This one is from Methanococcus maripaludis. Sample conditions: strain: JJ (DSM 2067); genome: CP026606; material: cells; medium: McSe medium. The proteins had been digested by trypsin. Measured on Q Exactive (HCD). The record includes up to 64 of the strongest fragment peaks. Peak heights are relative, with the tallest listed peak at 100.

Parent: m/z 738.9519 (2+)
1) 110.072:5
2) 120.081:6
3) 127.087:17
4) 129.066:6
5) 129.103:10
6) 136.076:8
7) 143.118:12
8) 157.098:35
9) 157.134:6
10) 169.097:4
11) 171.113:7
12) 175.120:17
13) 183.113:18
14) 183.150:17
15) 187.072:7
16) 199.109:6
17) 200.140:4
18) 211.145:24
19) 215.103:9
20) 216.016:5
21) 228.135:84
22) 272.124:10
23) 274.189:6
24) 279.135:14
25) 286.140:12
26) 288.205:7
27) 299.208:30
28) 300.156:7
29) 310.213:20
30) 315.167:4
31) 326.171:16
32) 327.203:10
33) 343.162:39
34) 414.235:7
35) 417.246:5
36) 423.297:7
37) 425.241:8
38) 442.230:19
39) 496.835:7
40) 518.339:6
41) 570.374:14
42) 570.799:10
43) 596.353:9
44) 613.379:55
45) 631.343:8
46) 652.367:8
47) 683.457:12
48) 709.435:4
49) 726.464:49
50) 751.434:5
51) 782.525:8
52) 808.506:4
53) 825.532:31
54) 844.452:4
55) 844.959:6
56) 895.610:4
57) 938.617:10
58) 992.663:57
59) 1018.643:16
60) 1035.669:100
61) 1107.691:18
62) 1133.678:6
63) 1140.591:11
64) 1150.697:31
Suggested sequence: VGAVDPLVIPK(carb)VAR (confidence 0.85) or another sequence or form (confidence 0.15)
Precursor error: +4.6 ppm | Share of listed intensity explained: 71% | Bond coverage: 9 of 13 | Protein's organism: Methanococcus maripaludis
Matched peaks:
y1+: 175.120
y5+: 613.379
y6+: 726.464
y7+: 825.532
y8+: 938.617
y9+: 1035.669
y9++: 518.339
y10+: 1150.697
b2+: 157.098
b3+: 228.135
b4+: 327.203
b5+: 442.230
b7+: 652.367
b8+: 751.434
y5-NH3+: 596.353
y6-NH3+: 709.435
y7-NH3+: 808.506
y9-NH3+: 1018.643
y10-NH3+: 1133.678
a2+: 129.103
a3+: 200.140
a4+: 299.208
a5+: 414.235
internal-GA: 129.066
internal-AV-CO: 143.118
internal-AV: 171.113
internal-PL-CO: 183.150
internal-PL: 211.145
internal-VD: 215.103
internal-AVD: 286.140
internal-PLV: 310.213
internal-DPL: 326.171
internal-GAVD: 343.162
internal-PLVI: 423.297
internal-VDPL: 425.241